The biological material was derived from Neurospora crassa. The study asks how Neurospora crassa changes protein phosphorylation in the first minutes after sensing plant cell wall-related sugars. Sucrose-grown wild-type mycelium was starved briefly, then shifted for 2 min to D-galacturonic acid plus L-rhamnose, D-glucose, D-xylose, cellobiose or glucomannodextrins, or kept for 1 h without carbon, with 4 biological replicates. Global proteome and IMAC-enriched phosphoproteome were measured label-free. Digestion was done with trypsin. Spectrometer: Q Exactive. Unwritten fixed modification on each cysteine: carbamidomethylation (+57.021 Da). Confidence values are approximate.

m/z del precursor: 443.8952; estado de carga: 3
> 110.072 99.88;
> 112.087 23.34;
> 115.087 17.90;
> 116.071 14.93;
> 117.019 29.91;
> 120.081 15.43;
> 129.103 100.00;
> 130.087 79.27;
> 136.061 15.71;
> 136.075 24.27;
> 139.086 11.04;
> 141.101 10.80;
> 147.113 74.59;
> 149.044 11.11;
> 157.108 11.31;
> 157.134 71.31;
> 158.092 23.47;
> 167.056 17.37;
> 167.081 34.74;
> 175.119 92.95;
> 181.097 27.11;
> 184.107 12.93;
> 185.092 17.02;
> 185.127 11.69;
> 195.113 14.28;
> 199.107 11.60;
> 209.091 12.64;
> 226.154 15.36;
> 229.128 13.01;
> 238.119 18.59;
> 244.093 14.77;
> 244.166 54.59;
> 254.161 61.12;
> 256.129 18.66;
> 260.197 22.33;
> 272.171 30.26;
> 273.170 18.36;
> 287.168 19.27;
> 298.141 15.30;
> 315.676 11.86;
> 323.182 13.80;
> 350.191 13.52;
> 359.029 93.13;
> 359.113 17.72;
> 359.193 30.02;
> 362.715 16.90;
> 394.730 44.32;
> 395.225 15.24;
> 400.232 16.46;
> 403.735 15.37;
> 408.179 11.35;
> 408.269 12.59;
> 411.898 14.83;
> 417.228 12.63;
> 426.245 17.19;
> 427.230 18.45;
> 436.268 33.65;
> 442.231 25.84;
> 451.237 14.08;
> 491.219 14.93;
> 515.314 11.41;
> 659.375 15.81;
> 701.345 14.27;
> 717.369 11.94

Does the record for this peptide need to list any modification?
Yes. Reportable: phosphorylation on S3.

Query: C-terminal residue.
K, that is, lysine.

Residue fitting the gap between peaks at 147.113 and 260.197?
The interval measures 113.084 and matches leucine or isoleucine (L/I), residue mass 113.084.

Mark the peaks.
147.113 y1 +K, 260.197 y2 +L, 515.314 y5 +PSA, 659.375 y7 +GS, 254.161 b2 +RP, 408.179 b7++, 129.103 y1-H2O, 130.087 y1-NH3, 323.182 b3-H3PO4, 436.268 b4-H3PO4, 287.168 b5-H3PO4++, 315.676 b6-H3PO4++, 717.369 b7-H3PO4, 359.193 b7-H3PO4++, 451.237 b9-H3PO4++, 491.219 b9-H2O++, 238.119 internal-PSA-H2O, 256.129 internal-PSA, 110.072 imm. H, 112.087 imm. R-NH3

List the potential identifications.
{"RPS(+79.97)LHGSPSALK": "99%"}

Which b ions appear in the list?
b2 and b7.

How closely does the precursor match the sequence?
+2.7 ppm, based on a calculated m/z of 443.8940.

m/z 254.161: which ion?
m/z 254.161 is identified as b2, representing the first 2 residues (RP), charge 1+.